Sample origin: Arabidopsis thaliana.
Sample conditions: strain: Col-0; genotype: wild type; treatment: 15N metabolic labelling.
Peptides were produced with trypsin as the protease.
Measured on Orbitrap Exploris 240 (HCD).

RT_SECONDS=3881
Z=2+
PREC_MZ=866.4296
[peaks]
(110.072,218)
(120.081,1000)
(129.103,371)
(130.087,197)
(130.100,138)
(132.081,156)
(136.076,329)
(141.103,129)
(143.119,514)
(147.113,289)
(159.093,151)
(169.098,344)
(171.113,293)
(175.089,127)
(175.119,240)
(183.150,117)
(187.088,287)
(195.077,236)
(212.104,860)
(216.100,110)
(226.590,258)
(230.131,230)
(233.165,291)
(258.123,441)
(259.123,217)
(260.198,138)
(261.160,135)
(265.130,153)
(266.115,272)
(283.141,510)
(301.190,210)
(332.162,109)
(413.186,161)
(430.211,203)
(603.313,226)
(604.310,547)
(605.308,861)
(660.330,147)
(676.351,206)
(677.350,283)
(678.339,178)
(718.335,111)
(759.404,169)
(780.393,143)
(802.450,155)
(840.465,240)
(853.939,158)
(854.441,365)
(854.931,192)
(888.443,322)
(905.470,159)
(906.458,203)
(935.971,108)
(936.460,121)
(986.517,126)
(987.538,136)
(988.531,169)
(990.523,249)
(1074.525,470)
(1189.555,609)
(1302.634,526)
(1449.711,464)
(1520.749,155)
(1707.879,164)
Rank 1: NPAFLDWEVNEELR
Confidence: 99%
Not ruled out: nothing close
Molecular formula: C78H114N20O25; Error: +10.5 ppm; Share of listed intensity explained: 38%
Ion assignments:
120.08 → Imm-F
159.09 → Imm-W
175.12 → y1
195.08 → b2-NH3
212.10 → b2
265.13 → b3-H2O
266.12 → b3-NH3
283.14 → b3
413.19 → b4-NH3
430.21 → b4
660.33 → y5
759.40 → y6
888.44 → y7
1074.53 → y8
1189.56 → y9
1302.63 → y10
1449.71 → y11
1520.75 → y12